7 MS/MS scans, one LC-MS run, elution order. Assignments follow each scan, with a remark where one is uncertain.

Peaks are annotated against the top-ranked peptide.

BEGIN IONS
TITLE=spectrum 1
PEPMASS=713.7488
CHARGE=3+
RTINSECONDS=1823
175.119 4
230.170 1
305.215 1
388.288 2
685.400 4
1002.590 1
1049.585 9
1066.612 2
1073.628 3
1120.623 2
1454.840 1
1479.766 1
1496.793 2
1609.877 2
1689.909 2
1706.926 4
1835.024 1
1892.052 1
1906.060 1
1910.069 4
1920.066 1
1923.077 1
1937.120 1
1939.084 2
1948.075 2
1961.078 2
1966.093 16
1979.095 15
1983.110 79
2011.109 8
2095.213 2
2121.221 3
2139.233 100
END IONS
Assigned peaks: y1 +R = 175.119; y6 = 685.400; y9 +PQR = 1066.612; y15 = 1496.793; y16 +L = 1609.877; y17 +P = 1706.926; b8 = 1002.590; b9 +A = 1073.628; b12 +PQR = 1454.840; y9-NH3 = 1049.585; y10-NH3 = 1120.623; y15-NH3 = 1479.766; y17-NH3 = 1689.909; parent = 2139.233; intact tag = 305.215
Suggested sequence: [+304.2071]-KPLGSGSAAPQRPIATQR (prob. 70%); or K[+304.2071]PLGSGSAAPQRPIATQR (prob. 20%)
The doubt is over which residue is modified.
Protein: Microtubule-associated protein RP/EB family member 1 (Mapre1, Q66HR2)
Species: Rattus norvegicus
Neutral mass: 2138.225 Da

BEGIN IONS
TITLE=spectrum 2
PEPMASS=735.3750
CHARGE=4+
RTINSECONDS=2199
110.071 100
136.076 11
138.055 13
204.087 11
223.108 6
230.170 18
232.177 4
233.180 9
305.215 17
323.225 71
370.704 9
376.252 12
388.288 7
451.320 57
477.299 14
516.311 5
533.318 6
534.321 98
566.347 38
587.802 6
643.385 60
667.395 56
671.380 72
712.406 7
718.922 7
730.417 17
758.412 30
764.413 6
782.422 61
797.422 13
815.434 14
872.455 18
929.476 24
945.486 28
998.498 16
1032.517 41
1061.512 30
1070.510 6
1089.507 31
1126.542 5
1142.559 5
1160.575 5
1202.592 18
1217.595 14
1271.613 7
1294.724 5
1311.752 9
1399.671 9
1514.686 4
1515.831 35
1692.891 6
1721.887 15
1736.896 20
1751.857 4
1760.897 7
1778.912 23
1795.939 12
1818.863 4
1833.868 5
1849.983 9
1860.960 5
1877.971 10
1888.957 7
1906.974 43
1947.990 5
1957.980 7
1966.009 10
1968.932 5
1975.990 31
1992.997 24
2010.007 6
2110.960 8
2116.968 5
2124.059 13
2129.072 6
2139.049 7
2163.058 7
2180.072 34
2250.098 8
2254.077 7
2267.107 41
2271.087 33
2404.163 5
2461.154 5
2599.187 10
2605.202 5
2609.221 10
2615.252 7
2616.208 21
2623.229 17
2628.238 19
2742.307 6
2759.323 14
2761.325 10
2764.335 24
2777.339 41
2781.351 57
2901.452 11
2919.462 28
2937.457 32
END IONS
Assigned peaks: nothing assigned
Suggested sequence: unassigned
Neutral mass: 2937.471 Da

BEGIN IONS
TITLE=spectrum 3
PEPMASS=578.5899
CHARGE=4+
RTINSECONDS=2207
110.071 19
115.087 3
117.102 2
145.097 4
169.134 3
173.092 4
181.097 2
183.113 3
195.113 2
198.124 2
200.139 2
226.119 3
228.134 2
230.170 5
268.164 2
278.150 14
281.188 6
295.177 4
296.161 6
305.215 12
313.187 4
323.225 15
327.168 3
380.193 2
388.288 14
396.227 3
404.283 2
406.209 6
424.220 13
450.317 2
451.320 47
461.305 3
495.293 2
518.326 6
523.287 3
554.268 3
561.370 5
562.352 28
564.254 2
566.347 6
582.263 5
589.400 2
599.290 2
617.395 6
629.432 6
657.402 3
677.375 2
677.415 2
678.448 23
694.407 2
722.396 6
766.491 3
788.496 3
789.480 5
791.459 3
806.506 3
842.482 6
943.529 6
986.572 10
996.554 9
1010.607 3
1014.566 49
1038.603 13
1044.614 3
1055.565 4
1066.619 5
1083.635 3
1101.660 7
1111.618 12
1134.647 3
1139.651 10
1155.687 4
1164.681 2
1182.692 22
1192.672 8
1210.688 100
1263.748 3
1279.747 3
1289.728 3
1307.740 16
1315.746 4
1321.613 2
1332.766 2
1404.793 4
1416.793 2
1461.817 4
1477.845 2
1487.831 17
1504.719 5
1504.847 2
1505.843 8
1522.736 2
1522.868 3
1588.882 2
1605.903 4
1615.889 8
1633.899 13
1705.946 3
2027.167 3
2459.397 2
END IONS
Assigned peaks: y1 +K[+304.2071] = 451.320; y3 +VQ = 678.448; y4 +Q = 806.506; y7 +PPT = 1101.660; b2 +AT = 173.092; b6 = 582.263; b7 +K[+304.2071] = 1014.566; b8 +P = 1111.618; b9 +V = 1210.688; b10 +P = 1307.740; b11 +P = 1404.793; b12 +T = 1505.843; b13 +Q = 1633.899; y2-H2O = 561.370; y2-NH3 = 562.352; y4-H2O = 788.496; y4-NH3 = 789.480; b6-H2O = 564.254; b7-H2O = 996.554; b9-H2O = 1192.672; b10-H2O = 1289.728; b12-H2O = 1487.831; b13-H2O = 1615.889; a2 = 145.097; a6 = 554.268; a7 = 986.572; a9 = 1182.692; a10 = 1279.747; a12 = 1477.845; a13 = 1605.903; internal PP = 195.113; internal QV-CO = 200.139; internal QV = 228.134; internal PPT-H2O = 278.150; internal PPT = 296.161; internal PTQ = 327.168; internal PPTQ = 424.220; internal PPTQV = 523.287; internal K[+304.2071]PV = 629.432; internal SHK[+304.2071] = 657.402; internal HK[+304.2071]PV = 766.491; imm(H) = 110.071; intact tag = 305.215
Suggested sequence: ATGQSHK[+304.2071]PVPPTQVQK[+304.2071] (prob. 99%)
Mass error: -0.0 ppm
Intensity explained: 70%
Backbone bonds with an ion: 10 of 15
Protein: Calcium-dependent secretion activator 1 (Cadps, Q62717)
Species: Rattus norvegicus
Neutral mass: 2310.330 Da

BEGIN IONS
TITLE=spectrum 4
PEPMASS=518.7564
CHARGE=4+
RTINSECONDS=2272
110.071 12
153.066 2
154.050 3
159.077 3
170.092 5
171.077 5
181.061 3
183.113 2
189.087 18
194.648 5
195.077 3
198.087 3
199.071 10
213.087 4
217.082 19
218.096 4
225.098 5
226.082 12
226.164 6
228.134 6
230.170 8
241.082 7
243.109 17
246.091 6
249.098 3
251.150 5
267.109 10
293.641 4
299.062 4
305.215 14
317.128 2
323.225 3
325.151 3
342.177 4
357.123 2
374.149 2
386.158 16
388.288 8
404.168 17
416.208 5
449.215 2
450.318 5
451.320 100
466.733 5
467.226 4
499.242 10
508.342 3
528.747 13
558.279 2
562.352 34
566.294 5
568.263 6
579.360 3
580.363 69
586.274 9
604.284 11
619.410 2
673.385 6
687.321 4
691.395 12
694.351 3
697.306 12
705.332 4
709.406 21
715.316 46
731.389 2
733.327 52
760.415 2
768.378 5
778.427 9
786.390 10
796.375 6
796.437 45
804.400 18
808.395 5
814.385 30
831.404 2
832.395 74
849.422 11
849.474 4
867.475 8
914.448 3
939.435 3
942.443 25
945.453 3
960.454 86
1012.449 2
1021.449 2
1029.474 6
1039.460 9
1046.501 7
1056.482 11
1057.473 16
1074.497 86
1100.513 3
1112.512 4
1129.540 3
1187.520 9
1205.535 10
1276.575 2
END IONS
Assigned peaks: y1 +K[+304.2071] = 451.320; y1++ = 226.164; y2 +E = 580.363; y3 +E = 709.406; y4 +S = 796.437; y5 +A = 867.475; b2 +EH = 267.109; b3 +H = 404.168; b5 +LS = 604.284; b6 +E = 733.327; b7 +V = 832.395; b8 +Q = 960.454; b9 +N = 1074.497; b10 +M = 1205.535; b11 +A = 1276.575; y2-H2O = 562.352; y3-H2O = 691.395; y4-H2O = 778.427; b2-H2O = 249.098; b3-H2O = 386.158; b4-H2O = 499.242; b5-H2O = 586.274; b5-H2O++ = 293.641; b6-H2O = 715.316; b7-H2O = 814.385; b8-H2O = 942.443; b9-H2O = 1056.482; b9-NH3 = 1057.473; b9-H2O++ = 528.747; b10-H2O = 1187.520; a6 = 705.332; a7 = 804.400; a9 = 1046.501; internal AS = 159.077; internal SE-CO = 189.087; internal SE-H2O = 199.071; internal SE = 217.082; internal NM-CO = 218.096; internal VQ = 228.134; internal QN = 243.109; internal NM = 246.091; internal HL = 251.150; internal NMA = 317.128; internal VQN = 342.177; internal QNM = 374.149; internal HLSE = 467.226; imm(H) = 110.071; intact tag = 305.215
Suggested sequence: EHHLSEVQNMASEEK[+304.2071] (prob. 99%)
Mass error: -0.0 ppm
Intensity explained: 81%
Backbone bonds with an ion: 12 of 14
Protein: Isocitrate dehydrogenase [NAD] subunit beta, mitochondrial (Idh3B, Q68FX0)
Species: Rattus norvegicus
Neutral mass: 2070.996 Da

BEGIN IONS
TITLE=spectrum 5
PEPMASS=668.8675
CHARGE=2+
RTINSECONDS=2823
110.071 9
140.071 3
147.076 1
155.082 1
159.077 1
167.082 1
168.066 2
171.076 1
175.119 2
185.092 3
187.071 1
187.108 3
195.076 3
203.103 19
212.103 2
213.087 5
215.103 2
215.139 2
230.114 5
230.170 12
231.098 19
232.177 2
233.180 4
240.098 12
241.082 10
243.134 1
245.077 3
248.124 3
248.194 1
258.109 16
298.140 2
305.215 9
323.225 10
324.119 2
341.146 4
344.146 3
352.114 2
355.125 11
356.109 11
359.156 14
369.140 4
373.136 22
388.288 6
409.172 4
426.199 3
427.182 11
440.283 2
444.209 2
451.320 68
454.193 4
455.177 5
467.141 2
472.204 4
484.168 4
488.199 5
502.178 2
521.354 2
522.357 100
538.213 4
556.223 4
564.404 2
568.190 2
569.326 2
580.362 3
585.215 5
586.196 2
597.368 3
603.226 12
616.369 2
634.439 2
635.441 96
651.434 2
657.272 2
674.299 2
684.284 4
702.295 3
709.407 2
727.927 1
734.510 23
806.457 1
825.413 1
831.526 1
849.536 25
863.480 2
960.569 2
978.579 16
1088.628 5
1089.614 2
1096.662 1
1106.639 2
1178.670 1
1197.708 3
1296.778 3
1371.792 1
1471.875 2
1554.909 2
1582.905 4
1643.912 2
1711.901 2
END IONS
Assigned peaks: y1 +K[+304.2071] = 451.320; y2 +A = 522.357; y3 +L = 635.441; y4 +V = 734.510; y5 +D = 849.536; y6 +E = 978.579; y7 +Q = 1106.639; b2 +TE = 231.098; b3 +Q = 359.156; b4 +E = 488.199; b5 +D = 603.226; b6 +V = 702.295; y5-H2O = 831.526; y6-H2O = 960.569; y7-H2O = 1088.628; y7-NH3 = 1089.614; b2-H2O = 213.087; b3-H2O = 341.146; b5-H2O = 585.215; b5-NH3 = 586.196; b6-H2O = 684.284; a2 = 203.103; a6 = 674.299; internal DV-CO = 187.108; internal DV = 215.103; internal EQ-CO = 230.114; internal EQ-H2O = 240.098; internal ED = 245.077; internal EQ = 258.109; internal EDV = 344.146; internal QED-H2O = 355.125; internal QED = 373.136; internal QEDV = 472.204; internal EQED = 502.178; intact tag = 305.215
Suggested sequence: TEQEDVLAK[+304.2071] (prob. 99%)
Mass error: -0.2 ppm
Intensity explained: 73%
Backbone bonds with an ion: 7 of 8
Neutral mass: 1335.720 Da

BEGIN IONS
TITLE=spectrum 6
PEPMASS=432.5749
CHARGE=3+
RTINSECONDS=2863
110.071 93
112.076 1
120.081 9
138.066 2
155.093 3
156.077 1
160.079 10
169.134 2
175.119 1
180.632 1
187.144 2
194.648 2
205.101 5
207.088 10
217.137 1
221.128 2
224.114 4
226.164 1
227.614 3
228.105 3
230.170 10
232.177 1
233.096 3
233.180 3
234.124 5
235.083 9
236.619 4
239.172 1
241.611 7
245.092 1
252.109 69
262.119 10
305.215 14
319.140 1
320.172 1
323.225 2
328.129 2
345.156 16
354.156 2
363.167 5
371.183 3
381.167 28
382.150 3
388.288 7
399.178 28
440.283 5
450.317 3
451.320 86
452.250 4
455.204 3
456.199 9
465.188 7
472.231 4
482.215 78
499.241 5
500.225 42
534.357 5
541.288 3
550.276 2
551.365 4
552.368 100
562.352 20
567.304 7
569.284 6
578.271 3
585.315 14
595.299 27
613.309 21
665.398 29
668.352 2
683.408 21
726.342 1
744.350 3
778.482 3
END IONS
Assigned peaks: y1 +K[+304.2071] = 451.320; y1++ = 226.164; y2 +T = 552.368; y3 +M = 683.408; b2 +HN = 252.109; b3 +F = 399.178; b4 +T = 500.225; b5 +I = 613.309; b6 +M = 744.350; y2-H2O = 534.357; y3-H2O = 665.398; y4-H2O = 778.482; b2-NH3 = 235.083; b3-H2O = 381.167; b3-NH3 = 382.150; b4-H2O = 482.215; b4-H2O++ = 241.611; b5-H2O = 595.299; b6-H2O = 726.342; a2 = 224.114; a3 = 371.183; a4 = 472.231; a5 = 585.315; internal MT-CO = 205.101; internal MT = 233.096; internal NF-CO = 234.124; internal NF = 262.119; internal NFT-H2O = 345.156; internal NFT = 363.167; imm(H) = 110.071; imm(F) = 120.081; intact tag = 305.215
Suggested sequence: HNFTIMTK[+304.2071] (prob. 99%)
Mass error: +0.0 ppm
Intensity explained: 82%
Backbone bonds with an ion: 6 of 7
Neutral mass: 1294.703 Da

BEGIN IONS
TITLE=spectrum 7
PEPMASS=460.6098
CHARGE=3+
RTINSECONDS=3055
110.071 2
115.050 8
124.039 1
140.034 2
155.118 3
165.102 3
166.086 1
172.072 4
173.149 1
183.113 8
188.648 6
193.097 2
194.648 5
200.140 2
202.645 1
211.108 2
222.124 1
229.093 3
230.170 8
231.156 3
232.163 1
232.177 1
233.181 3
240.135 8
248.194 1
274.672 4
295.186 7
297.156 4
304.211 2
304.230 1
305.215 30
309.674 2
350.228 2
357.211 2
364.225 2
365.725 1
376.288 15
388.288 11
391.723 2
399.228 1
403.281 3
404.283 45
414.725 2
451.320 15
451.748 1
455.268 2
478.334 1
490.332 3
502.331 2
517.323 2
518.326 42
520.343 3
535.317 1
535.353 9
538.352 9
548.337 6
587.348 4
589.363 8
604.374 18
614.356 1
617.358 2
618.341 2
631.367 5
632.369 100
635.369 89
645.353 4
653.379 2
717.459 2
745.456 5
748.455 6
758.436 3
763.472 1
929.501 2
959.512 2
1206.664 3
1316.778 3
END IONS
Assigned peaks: y1 +K[+304.2071] = 451.320; y2 +S = 538.352; y3 +D[-18.0106] = 635.369; y4 +L = 748.455; b1 +[+304.2071]-V = 404.283; b3 +GG = 518.326; b4 +N = 632.369; b5 +L = 745.456; b7 +D[-18.0106]S = 929.501; y2-H2O = 520.343; y3-H2O = 617.358; y3-NH3 = 618.341; y3-NH3++ = 309.674; y4-H2O++ = 365.725; y6-NH3++ = 451.748; y7-NH3 = 959.512; b4-H2O = 614.356; a1 = 376.288; a3 = 490.332; a4 = 604.374; a5 = 717.459; internal GG = 115.050; internal GN = 172.072; internal LD[-18.0106]-CO = 183.113; internal LD[-18.0106] = 211.108; internal GGN = 229.093; intact tag = 305.215
Suggested sequence: [+304.2071]-VGGNLD[-18.0106]SK[+304.2071] (prob. 65%); or [+304.2071]-VGGNLDS[-18.0106]K[+304.2071] (prob. 25%)
The doubt is over which residue is modified.
Neutral mass: 1378.808 Da

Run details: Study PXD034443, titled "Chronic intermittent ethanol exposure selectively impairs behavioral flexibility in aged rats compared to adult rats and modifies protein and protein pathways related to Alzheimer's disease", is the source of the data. Taxon: Rattus norvegicus. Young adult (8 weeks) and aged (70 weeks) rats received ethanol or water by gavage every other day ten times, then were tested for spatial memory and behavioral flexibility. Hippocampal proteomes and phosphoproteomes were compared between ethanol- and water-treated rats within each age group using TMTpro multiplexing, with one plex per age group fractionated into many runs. Experimental condition: material: hippocampus; time: young adult (8 weeks old at start); tmt mix: ethanol gavage and water gavage rats; fraction: 4. Protein cleavage by trypsin. Which instrument? Q Exactive HF.